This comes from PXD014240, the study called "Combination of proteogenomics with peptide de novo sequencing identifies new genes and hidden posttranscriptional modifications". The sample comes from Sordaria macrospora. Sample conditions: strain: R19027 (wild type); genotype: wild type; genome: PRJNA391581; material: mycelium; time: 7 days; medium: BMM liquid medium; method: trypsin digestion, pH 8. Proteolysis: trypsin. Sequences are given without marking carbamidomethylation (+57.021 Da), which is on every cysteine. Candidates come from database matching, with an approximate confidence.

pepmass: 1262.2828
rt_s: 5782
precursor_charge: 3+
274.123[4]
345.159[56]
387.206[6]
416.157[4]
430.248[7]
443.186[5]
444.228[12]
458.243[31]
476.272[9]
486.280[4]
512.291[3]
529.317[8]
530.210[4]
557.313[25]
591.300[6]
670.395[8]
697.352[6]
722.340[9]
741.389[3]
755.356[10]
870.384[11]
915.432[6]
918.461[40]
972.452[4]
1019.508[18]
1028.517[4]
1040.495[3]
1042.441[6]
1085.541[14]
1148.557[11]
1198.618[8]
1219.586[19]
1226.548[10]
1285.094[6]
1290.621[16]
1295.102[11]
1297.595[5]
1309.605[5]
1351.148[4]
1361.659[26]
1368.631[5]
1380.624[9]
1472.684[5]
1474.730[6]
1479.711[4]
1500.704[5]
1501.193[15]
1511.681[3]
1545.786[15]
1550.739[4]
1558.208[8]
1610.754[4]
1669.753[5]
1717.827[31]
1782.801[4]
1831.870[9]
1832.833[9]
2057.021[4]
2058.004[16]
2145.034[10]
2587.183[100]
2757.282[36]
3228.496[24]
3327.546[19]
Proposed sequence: ACLIVIDGWGIPSEESPKN(+0.98)GDAIAAAETPVMDELSK (0.80); alternatively other (0.20)
Explained peaks:
- y4, 476.272
- y5, 591.300
- y6, 722.340
- y8, 918.461
- y9, 1019.508
- y10, 1148.557
- y11, 1219.586
- y12, 1290.621
- y13, 1361.659
- y14, 1474.730
- y15, 1545.786
- y17, 1717.827
- y18, 1832.833
- y20, 2058.004
- y21, 2145.034
- y25, 2587.183
- y27, 2757.282
- y29++, 1500.704
- y30++, 1558.208
- y31, 3228.496
- y32, 3327.546
- b3, 345.159
- b4, 458.243
- b5, 557.313
- b6, 670.395
- b9, 1028.517
- b10, 1085.541
- b11, 1198.618
- y19-NH3++, 972.452
- y25-H2O++, 1285.094
- a4, 430.248
- a5, 529.317
- internal CL, 274.123
- internal CLI, 387.206
- internal DGWG, 416.157
- internal PSEES, 530.210
- y29++ iso1, 1501.193